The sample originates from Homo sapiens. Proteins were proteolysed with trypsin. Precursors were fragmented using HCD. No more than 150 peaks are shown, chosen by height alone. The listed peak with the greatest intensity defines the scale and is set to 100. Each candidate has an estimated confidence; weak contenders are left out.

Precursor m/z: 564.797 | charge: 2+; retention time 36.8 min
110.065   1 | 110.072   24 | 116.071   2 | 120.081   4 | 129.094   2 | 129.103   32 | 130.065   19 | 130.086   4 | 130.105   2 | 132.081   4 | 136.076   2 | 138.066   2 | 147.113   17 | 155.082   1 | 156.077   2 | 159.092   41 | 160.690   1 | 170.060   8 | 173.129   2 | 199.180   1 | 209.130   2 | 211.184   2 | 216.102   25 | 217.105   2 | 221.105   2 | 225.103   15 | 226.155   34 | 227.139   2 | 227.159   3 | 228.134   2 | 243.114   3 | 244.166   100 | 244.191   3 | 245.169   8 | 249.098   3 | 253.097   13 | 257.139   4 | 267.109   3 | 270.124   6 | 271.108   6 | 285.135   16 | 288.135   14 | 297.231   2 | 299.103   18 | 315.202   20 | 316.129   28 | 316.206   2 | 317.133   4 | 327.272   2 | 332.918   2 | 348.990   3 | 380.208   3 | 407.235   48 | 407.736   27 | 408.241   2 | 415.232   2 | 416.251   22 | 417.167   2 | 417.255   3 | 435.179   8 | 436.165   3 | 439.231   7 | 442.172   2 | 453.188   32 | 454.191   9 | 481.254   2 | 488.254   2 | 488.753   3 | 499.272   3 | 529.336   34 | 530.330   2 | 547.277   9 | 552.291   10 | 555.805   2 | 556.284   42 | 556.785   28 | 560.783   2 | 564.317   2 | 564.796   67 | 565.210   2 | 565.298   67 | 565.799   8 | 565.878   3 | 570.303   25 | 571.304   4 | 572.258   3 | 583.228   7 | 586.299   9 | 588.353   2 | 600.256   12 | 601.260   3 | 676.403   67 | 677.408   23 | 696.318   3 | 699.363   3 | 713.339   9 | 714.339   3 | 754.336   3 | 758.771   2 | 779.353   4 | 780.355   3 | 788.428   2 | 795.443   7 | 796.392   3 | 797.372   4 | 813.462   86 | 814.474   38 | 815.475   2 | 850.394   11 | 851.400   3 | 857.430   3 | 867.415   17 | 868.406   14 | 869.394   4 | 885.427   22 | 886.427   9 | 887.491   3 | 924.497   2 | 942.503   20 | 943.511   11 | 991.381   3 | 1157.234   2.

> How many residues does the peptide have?
Peptide length = 9 residues.

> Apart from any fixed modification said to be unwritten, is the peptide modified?
No, none.

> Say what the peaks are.
147.113 is y1 +K, 244.166 is y2 +P, 315.202 is y3 +A, 416.251 is y4 +T, 529.336 is y5 +I, 676.403 is y6 +F, 813.462 is y7 +H, 407.235 is y7++, 942.503 is y8 +E, 316.129 is b2 +WE, 453.188 is b3 +H, 600.256 is b4 +F, 713.339 is b5 +I, 885.427 is b7 +TA, 129.103 is y1-H2O, 130.086 is y1-NH3, 226.155 is y2-H2O, 227.139 is y2-NH3, 924.497 is y8-H2O, 435.179 is b3-H2O, 867.415 is b7-H2O, 288.135 is a2, 572.258 is a4, 857.430 is a7, 556.284 is p-NH3++, 564.796 is p++, 249.098 is int(EH-H2O), 257.139 is int(HF-CO), 267.109 is int(EH), 285.135 is int(HF), 110.072 is Imm-H, 120.081 is Imm-F, 159.092 is Imm-W, 130.105 is y1-H2O iso1, 227.159 is y2-H2O iso1, 245.169 is y2 iso1, 316.206 is y3 iso1, 317.133 is b2 iso1, 407.736 is y7++ iso1, 408.241 is y7++ iso2, 417.255 is y4 iso1, 454.191 is b3 iso1, 556.785 is p-NH3++ iso1, 565.298 is p++ iso1, 565.799 is p++ iso2, 601.260 is b4 iso1, 677.408 is y6 iso1, 714.339 is b5 iso1, 886.427 is b7 iso1, 943.511 is y8 iso1

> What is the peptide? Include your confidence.
WEHFITAPK [99%]

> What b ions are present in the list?
b2, b3, b4, b5 and b7.